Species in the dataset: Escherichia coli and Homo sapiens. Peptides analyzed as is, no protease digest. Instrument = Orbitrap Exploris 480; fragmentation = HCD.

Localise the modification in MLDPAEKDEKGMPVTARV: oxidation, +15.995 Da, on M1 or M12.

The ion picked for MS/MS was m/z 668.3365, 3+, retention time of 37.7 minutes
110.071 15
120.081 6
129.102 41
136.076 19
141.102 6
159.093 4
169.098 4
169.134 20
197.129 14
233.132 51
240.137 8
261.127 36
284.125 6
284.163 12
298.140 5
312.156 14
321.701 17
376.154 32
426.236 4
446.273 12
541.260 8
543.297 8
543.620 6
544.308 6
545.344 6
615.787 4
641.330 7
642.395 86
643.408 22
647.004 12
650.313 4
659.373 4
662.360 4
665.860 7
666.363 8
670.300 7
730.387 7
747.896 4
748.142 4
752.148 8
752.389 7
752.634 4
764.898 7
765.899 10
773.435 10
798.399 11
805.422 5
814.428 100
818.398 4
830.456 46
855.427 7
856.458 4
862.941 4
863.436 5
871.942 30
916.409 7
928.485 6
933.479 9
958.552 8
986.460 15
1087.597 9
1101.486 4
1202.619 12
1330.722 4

The site is M1, that is, M(ox)LDPAEKDEKGMPVTARV. b2 at 261.127, y15^2 at 814.428 and y8 at 830.456 will fit M1 but will not fit M12.

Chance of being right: 0.99
Labelled peaks:
141.102,internal PA-CO
169.098,internal PA
197.129,b2-CH4SO
233.132,a2
261.127,b2
284.125,internal DPA
298.140,internal PAE
312.156,b3-CH4SO
321.701,y6^2
376.154,b3
426.236,internal PAEK
446.273,y4
541.260,internal PAEKD
545.344,y5
615.787,b11^2
642.395,y6
647.004,precursor-CH4SO^3
665.860,y12^2
666.363,y12^2 M+1
730.387,y13^2
765.899,y14^2
773.435,y7
805.422,y15-H2O^2
814.428,y15^2
830.456,y8
862.941,y16-H2O^2
863.436,y16-NH3^2
871.942,y16^2
916.409,b8
928.485,y17^2
958.552,y9
1087.597,y10
1202.619,y11
1330.722,y12